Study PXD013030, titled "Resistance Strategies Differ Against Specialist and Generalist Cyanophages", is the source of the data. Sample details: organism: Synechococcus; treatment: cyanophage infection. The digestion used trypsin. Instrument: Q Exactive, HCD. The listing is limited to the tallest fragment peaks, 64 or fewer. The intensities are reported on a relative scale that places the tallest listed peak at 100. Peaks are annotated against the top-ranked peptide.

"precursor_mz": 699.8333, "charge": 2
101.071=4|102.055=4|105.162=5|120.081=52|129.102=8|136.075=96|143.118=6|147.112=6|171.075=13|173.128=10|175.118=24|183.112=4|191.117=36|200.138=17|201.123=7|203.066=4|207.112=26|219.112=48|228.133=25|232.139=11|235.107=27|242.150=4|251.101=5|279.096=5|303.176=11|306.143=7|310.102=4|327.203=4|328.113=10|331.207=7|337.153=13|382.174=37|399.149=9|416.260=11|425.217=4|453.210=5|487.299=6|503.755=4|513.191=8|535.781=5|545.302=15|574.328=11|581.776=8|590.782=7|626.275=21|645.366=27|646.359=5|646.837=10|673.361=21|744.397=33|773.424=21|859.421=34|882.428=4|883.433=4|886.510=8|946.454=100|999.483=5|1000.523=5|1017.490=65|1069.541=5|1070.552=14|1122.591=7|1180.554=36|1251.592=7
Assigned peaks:
imm(Q)	101.07
imm(E)	102.06
imm(F)	120.08
imm(Y)	136.08
y1	175.12
a2	191.12
internal-SD	203.07
internal-AY-28	207.11
b2	219.11
internal-AY	235.11
internal-LQ	242.15
y2	303.18
internal-AYA	306.14
b3	382.17
y3	416.26
a4	425.22
b4	453.21
y4	545.30
y10-18^2+	581.78
y10^2+	590.78
y5	673.36
y6	744.40
y7	859.42
y8	946.45
y9-18	999.48
y9	1017.49
y10	1180.55
y11	1251.59
Putative peptide: FAYASDAQELQR, probability 0.99
Molecular formula: C61H91N17O21; Backbone bonds with an ion: 11 of 11; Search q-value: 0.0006; Residues the ladder does not order: none